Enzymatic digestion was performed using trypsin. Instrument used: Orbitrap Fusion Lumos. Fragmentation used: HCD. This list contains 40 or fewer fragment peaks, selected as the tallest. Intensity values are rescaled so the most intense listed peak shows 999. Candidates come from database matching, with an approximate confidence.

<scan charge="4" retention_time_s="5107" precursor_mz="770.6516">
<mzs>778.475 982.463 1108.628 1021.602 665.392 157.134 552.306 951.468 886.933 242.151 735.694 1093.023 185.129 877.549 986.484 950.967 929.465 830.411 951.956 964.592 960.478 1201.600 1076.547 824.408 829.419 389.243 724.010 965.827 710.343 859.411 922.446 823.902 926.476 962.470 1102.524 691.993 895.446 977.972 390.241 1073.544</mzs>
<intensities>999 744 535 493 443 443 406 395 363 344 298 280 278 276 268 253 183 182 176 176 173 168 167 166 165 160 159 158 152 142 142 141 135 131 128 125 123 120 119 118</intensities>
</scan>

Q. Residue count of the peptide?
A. Number of residues: 27.

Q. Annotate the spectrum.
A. 389.243 y3; 552.306 y4; 665.392 y5; 778.475 y6; 877.549 y7; 1021.602 y9; 1108.628 y10; 965.827 y25^3; 185.129 b2; 926.476 b8; 1073.544 b9; 1201.600 b10; 829.419 b14^2; 886.933 b15^2; 950.967 b16^2; 986.484 b17^2; 977.972 b17-NH3^2; 1093.023 b20-H2O^2; 157.134 a2; 390.241 LLY internal; 951.468 b16^2+i

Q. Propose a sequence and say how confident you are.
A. ALLFTHDQFQDKNVDQASGSVLLYLEK
Probability: 0.99
Not ruled out: none

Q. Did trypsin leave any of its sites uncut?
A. 1 skipped, after K12.